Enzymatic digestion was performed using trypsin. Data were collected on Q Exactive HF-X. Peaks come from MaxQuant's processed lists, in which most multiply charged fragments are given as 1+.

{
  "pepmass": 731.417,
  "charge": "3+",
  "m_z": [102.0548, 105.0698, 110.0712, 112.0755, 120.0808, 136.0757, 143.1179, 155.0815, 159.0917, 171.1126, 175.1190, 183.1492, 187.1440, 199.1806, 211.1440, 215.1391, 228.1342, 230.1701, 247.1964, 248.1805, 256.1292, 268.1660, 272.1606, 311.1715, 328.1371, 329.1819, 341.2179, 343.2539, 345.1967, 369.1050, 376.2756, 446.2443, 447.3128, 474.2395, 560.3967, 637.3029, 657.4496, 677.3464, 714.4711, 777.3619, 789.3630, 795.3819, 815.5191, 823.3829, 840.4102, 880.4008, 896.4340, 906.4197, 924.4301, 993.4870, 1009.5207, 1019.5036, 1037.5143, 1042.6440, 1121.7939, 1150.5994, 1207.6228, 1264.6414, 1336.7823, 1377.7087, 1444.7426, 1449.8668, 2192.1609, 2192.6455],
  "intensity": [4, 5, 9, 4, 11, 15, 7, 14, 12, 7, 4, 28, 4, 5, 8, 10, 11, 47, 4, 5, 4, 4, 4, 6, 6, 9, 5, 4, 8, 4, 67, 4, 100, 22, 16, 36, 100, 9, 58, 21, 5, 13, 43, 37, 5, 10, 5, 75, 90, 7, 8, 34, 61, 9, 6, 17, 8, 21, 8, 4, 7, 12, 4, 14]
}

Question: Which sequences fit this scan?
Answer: (tmt)-DEYWTLIGGITGPIAK(tmt) [99%]

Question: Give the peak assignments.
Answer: imm E = 102.0548 | imm Y = 136.0757 | internal IG-CO = 143.1179 | internal GP = 155.0815 | imm W = 159.0917 | internal IG = 171.1126 | internal PI-CO = 183.1492 | internal TL-CO = 187.1440 | internal PI = 211.1440 | internal TL = 215.1391 | internal IGG = 228.1342 | intact tag = 230.1701 | internal TGP = 256.1292 | internal GPI = 268.1660 | internal GIT = 272.1606 | internal GGIT = 329.1819 | internal LIGG = 341.2179 | b1 = 345.1967 | y1 = 376.2756 | a2 = 446.2443 | y2 = 447.3128 | b2 = 474.2395 | y3 = 560.3967 | b3 = 637.3029 | y4 = 657.4496 | y5 = 714.4711 | a4 = 795.3819 | y6 = 815.5191 | b4 = 823.3829 | a5 = 896.4340 | b5-H2O = 906.4197 | b5 = 924.4301 | a6 = 1009.5207 | b6-H2O = 1019.5036 | b6 = 1037.5143 | y9 = 1042.6440 | b7 = 1150.5994 | b8 = 1207.6228 | b9 = 1264.6414

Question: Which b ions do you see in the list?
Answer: b1, b2, b3, b4, b5, b6, b7, b8 and b9.